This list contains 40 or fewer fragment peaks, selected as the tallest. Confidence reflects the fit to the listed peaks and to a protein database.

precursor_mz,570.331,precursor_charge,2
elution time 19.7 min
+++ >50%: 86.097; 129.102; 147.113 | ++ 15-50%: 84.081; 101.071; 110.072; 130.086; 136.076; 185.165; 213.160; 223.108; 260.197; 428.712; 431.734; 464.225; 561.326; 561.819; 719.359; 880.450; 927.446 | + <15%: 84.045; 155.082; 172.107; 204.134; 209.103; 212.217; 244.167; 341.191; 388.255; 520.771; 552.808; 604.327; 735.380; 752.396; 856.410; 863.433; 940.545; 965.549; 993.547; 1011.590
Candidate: QAGIRPEQIK, probability 0.99
Formula: C49H86N16O15 | Backbone bonds with an ion: 5 of 9 | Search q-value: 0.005 | Order not fixed by the main ion series: G3-E7
Fragment annotation: E-H2O immonium at 84.045; K-NH3 immonium at 84.081; L/I immonium at 86.097; a1 at 101.071; y1-H2O at 129.102; y1-NH3 at 130.086; y1 at 147.113; a2 at 172.107; y2 at 260.197; y3 at 388.255; b8-H2O++ at 431.734; precursor-H2O++ at 561.326; precursor-NH3++ at 561.819; b7-NH3 at 735.380; b7 at 752.396; b8-NH3 at 863.433; b8 at 880.450; y8 at 940.545; a9 at 965.549; b9 at 993.547; y9 at 1011.590

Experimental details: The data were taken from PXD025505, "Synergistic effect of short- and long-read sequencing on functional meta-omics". The study compares short-read, long-read and hybrid metagenomic assemblies for gene and protein prediction. For one human fecal sample from a healthy volunteer, metatranscriptomic and metaproteomic data were used to check the metagenome-based protein predictions. The single metaproteomic run is searched against the predicted protein databases. Experimental condition: organism: human gut metagenome; material: feces; clinical group: healthy; extract: protein fraction from sequential DNA/RNA/protein extraction, in-gel tryptic digest. Protein cleavage by trypsin. The measurements were made on Q Exactive HF.